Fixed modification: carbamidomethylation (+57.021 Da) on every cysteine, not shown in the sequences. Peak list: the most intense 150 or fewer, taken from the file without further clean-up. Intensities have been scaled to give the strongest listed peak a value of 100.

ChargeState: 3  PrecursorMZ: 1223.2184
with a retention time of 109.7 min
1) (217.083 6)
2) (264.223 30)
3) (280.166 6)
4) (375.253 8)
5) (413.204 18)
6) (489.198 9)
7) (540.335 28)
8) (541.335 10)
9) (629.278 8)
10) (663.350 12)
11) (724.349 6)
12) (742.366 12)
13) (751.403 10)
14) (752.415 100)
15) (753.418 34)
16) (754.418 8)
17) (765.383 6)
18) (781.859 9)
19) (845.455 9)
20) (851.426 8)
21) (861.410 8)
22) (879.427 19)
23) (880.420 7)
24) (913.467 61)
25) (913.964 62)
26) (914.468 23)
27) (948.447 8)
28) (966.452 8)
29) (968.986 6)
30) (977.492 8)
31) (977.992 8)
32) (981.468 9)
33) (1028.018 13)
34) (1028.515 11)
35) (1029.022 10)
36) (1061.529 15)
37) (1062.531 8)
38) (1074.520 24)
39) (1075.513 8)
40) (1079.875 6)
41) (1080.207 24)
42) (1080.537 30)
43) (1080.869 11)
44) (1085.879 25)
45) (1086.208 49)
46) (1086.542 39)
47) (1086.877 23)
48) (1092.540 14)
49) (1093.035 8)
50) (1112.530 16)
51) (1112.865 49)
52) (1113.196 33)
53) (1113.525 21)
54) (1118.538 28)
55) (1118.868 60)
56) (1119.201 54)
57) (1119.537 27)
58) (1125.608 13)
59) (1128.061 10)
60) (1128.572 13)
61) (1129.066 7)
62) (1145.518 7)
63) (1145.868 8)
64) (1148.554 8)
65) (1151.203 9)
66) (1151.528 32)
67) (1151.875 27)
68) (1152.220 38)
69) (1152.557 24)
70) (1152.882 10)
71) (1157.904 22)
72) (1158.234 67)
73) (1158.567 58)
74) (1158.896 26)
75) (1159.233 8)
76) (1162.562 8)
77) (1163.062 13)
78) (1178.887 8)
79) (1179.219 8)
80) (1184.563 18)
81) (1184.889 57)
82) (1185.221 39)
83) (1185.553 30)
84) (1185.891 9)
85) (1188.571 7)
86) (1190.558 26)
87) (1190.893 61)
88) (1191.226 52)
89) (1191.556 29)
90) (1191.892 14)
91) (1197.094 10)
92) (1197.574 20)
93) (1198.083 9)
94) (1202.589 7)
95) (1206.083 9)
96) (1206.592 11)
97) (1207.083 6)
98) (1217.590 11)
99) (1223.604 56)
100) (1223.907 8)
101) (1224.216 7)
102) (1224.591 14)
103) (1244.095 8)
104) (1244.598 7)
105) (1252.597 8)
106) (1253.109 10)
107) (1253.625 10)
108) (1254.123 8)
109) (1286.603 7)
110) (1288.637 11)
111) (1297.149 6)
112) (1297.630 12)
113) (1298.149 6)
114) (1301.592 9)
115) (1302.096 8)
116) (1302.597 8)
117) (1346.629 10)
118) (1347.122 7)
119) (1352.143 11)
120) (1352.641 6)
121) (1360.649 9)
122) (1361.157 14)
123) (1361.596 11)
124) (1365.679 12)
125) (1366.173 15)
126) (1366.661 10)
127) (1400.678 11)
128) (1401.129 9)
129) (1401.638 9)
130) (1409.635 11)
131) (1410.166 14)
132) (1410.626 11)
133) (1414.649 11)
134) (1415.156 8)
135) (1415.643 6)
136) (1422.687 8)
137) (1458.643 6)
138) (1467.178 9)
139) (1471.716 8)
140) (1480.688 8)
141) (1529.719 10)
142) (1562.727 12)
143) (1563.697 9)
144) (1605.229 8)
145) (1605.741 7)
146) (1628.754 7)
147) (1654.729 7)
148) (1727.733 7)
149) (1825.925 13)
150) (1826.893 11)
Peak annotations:
y2+	264.223
y4+	540.335
y6+	752.415
y12++	765.383
y15+	1825.925
y15++	913.467
y16++	977.492
y17++	1028.018
y18++	1092.540
y19++	1128.061
b2+	217.083
b6+	629.278
b7+	742.366
b8+	879.427
b9+	966.452
y3-H2O+	375.253
y16-NH3++	968.986
y20-H3PO4++	1162.562
y24-H3PO4++	1414.649
y28-H3PO4++	1628.754
b7-H2O+	724.349
b8-H2O+	861.410
b9-H2O+	948.447
b10-H2O+	1061.529
b11-H3PO4+	1148.554
b25-H3PO4++	1409.635
a8+	851.426
prec-H3PO4+++	1190.558
int DPSL	413.204
int PDFE	489.198
int PSLDLH	663.350
y4+ M+1	541.335
y6+ M+1	753.418
y6+ M+2	754.418
y15++ M+1	913.964
y15++ M+2	914.468
y16++ M+1	977.992
y17++ M+1	1028.515
y17++ M+2	1029.022
b10-H2O+ M+1	1062.531
y18++ M+1	1093.035
y19++ M+1	1128.572
y19++ M+2	1129.066
y20-H3PO4++ M+1	1163.062
prec-H3PO4+++ M+1	1190.893
prec-H3PO4+++ M+2	1191.226
prec-H3PO4+++ M+3	1191.556
y24-H3PO4++ M+1	1415.156
Best match: TDPSLDLHSLS(ph)S(ph)AETQPAQEELR(+6)EDPDFEIK(+4)
Assignment confidence: toss-up
Also possible: TDPSLDLHS(ph)LSS(ph)AETQPAQEELR(+6)EDPDFEIK(+4), toss-up; TDPSLDLHS(ph)LS(ph)SAETQPAQEELR(+6)EDPDFEIK(+4), long shot
These differ only in where the modification sits.
Protein match: Protein 4.1 (EPB41, P11171) | Position in protein: 141-171

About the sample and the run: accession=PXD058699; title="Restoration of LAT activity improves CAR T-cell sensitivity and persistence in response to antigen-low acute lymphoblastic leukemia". Species: Homo sapiens. Sample details: strain: Jurkat (CD22BBz CAR clone) co-incubated with NALM6; material: cells; time: 15 min co-incubation; extract: phosphopeptides (TiO2 and Fe-NTA enrichment); fraction: high pH fraction 11. For digestion, trypsin was used. Run on Q Exactive HF-X, fragmented with HCD.